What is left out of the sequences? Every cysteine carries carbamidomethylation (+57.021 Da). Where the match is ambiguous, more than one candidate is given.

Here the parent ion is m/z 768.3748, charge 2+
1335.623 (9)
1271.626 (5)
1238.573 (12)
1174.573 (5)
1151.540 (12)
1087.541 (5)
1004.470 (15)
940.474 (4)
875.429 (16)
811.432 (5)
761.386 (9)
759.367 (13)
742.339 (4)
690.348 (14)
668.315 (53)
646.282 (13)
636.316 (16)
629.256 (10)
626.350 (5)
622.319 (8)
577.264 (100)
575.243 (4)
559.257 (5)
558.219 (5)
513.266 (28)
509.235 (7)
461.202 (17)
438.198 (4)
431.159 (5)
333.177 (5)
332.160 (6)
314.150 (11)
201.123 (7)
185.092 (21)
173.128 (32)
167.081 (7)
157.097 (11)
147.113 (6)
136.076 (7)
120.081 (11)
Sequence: SLPSFENAIPM[Oxidation]GEK, probability 0.99
Modifications: oxidation on M11; Chemical formula: C67H106N16O23S; Calculated mass: 1534.7337 Da; Mass error: +0.8 ppm; Intensity explained: 91%; Protein match: Complement factor H (CFH, P08603); Location: 991-1004; Protein's organism: Homo sapiens; Precursor neutral mass: 1534.735 Da
Peak identities:
* 577.264 = y5+
* 668.315 = y12++
* 173.128 = a2+
* 513.266 = y5-CH4SO+
* 185.092 = internal PS
* 461.202 = internal PSFE
* 636.316 = y12-CH4SO++
* 875.429 = y8+
* 1004.470 = y9+
* 690.348 = y6+
* 759.367 = parent-H2O++
* 646.282 = internal PSFENA
* 1151.540 = y10+
* 1238.573 = y11+
* 157.097 = internal PS-CO
* 120.081 = immonium F
* 314.150 = internal PSF-H2O
* 1335.623 = y12+
* 761.386 = y7+
* 201.123 = b2+
* 167.081 = internal PS-H2O
* 332.160 = internal PSF
* 147.113 = y1+
* 811.432 = y8-CH4SO+
* 1271.626 = y12-CH4SO+
* 559.257 = y5-H2O+
* 431.159 = internal PM[Oxidation]GE
* 1174.573 = y11-CH4SO+
* 333.177 = y3+
* 626.350 = y6-CH4SO+
* 1087.541 = y10-CH4SO+
* 940.474 = y9-CH4SO+
* 575.243 = internal PSFEN

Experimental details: Sample source (organism): Homo sapiens. Conditions of this sample: extract: depleted plasma, basic reversed-phase peptide fraction; fraction: 8. Ions fragmented via HCD.